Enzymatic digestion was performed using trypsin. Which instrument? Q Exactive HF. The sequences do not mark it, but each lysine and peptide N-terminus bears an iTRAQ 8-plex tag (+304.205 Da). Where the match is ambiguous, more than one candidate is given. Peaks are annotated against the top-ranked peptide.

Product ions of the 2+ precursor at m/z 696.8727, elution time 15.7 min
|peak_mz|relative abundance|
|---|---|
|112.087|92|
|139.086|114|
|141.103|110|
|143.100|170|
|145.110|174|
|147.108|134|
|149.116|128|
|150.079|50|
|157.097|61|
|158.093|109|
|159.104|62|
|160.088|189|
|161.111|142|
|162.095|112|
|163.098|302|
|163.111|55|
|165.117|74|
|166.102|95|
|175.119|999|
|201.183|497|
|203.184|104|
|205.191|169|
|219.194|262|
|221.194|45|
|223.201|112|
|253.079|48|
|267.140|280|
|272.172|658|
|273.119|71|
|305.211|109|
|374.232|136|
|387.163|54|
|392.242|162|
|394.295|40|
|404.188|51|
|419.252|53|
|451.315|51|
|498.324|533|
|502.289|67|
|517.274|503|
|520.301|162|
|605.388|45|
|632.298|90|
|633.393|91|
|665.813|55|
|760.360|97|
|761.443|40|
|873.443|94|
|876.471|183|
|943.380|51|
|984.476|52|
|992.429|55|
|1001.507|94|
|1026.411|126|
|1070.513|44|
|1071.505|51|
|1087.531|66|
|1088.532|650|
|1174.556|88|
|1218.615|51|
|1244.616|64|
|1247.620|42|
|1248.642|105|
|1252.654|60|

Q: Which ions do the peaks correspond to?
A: 112.087 immonium R-NH3, 158.093 y1-NH3, 175.119 y1, 273.119 y2-NH3, 305.211 cleaved tag, 387.163 y3-NH3, 392.242 b1, 404.188 y3, 502.289 b2-H2O, 517.274 y4, 520.301 b2, 605.388 a3, 632.298 y5, 633.393 b3, 760.360 y6, 761.443 b4, 873.443 y7, 876.471 b5, 984.476 y8-NH3, 1001.507 y8, 1218.615 b8

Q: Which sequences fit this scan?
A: SQLQDLNDR (99%)

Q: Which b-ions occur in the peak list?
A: b1, b2, b3, b4, b5 and b8.

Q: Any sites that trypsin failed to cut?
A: No.